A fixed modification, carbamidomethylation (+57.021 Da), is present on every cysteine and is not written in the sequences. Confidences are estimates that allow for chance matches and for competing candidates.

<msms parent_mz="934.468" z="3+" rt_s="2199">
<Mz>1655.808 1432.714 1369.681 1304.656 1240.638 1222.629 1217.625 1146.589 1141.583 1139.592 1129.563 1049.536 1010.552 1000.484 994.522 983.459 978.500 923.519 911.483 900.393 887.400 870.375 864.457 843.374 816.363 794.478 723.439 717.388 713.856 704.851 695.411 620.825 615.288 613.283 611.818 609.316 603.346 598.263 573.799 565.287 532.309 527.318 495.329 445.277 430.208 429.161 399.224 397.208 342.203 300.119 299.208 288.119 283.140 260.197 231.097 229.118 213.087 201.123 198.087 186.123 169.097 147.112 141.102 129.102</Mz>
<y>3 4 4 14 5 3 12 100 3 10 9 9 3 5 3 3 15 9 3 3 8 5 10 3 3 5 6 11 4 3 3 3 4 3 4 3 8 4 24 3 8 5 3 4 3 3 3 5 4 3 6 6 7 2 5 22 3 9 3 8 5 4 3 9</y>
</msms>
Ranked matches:
- VELGKPVAESETEGASAPANFNASNAIK 0.99
Elemental formula: C120H193N33O44; Monoisotopic mass: 2800.3879 Da; Intensity explained: 88%; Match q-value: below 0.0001; Precursor neutral mass: 2800.382 Da; Residues whose order the peaks leave open: V1-E2, P6-V7, N25-A26
Peak annotations:
- 147.112: y(1)
- 260.197: y(2)
- 445.277: y(4)
- 532.309: y(5)
- 603.346: y(6)
- 717.388: y(7)
- 864.457: y(8)
- 978.500: y(9)
- 1049.536: y(10)
- 1146.589: y(11)
- 573.799: y(11)++
- 1217.625: y(12)
- 609.316: y(12)++
- 1304.656: y(13)
- 1432.714: y(15)
- 229.118: b(2)
- 342.203: b(3)
- 399.224: b(4)
- 527.318: b(5)
- 723.439: b(7)
- 794.478: b(8)
- 923.519: b(9)
- 1010.552: b(10)
- 1139.592: b(11)
- 1240.638: b(12)
- 620.825: b(12)++
- 1369.681: b(13)
- 713.856: b(14)++
- 1655.808: b(17)
- 129.102: y(1)-H2O
- 1129.563: y(11)-NH3
- 565.287: y(11)-NH3++
- 1222.629: b(12)-H2O
- 611.818: b(12)-H2O++
- 704.851: b(14)-H2O++
- 201.123: a(2)
- 141.102: internal AP-CO
- 169.097: internal AP
- 186.123: internal GK
- 213.087: internal ET-H2O
- 231.097: internal ET
- 283.140: internal PAN
- 288.119: internal AES
- 299.208: internal LGK
- 397.208: internal PVAE
- 430.208: internal PANF
- 613.283: internal PVAESE
- 615.288: internal PANFNA

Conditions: The sample is from Prevotella intermedia ATCC 25611 = DSM 20706. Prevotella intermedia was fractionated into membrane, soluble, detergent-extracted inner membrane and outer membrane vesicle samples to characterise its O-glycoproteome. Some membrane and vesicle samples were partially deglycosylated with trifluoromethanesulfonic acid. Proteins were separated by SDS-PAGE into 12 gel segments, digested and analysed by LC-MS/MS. Sample details: strain: ATCC 25611. enzyme=trypsin. Instrument used: Orbitrap Fusion Lumos.